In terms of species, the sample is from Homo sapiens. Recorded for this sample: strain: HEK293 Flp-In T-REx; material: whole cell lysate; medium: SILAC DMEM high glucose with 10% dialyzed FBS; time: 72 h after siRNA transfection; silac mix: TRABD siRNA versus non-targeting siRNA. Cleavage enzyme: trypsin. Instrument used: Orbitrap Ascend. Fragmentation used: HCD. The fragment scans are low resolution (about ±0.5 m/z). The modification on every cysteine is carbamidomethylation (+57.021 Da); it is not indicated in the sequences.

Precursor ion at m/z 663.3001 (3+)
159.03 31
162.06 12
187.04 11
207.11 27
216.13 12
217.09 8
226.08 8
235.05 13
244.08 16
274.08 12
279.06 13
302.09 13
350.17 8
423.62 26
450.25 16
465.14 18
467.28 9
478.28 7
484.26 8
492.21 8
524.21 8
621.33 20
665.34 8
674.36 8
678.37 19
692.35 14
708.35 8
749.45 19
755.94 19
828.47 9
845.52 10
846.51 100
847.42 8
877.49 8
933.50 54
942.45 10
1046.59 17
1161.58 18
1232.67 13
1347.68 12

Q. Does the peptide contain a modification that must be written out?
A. Yes. Mods: a heavy SILAC label on K18.

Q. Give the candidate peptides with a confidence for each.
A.
1. FSGWYDADLSPAGHEEAK(+8), probability 99%

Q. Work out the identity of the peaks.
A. y2 (226.08); y4 (484.26); y5 (621.33); y6 (678.37); y7 (749.45); y8 (846.51); y9 (933.50); y10 (1046.59); y10^2 (524.21); y11 (1161.58); y12 (1232.67); y13 (1347.68); y13^2 (674.36); y14^2 (755.94); y16^2 (877.49); b2 (235.05); b4 (478.28); b8 (942.45); y8-H2O (828.47); y13-H2O^2 (665.34); b3-H2O (274.08); a2 (207.11); a4 or y13^3 (450.25); y9^2 or y4-NH3 (467.28); immonium W (159.03); y8 isotope (847.42)

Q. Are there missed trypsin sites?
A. The peptide contains none.

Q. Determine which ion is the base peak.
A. mz=846.51; ion=y8; description=the last 8 residues (PAGHEEAK), charge 1+

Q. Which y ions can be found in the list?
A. y2, y4, y5, y6, y7, y8, y9, y10, y11, y12, y13, y14 and y16.

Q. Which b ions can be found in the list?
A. b2, b4 and b8.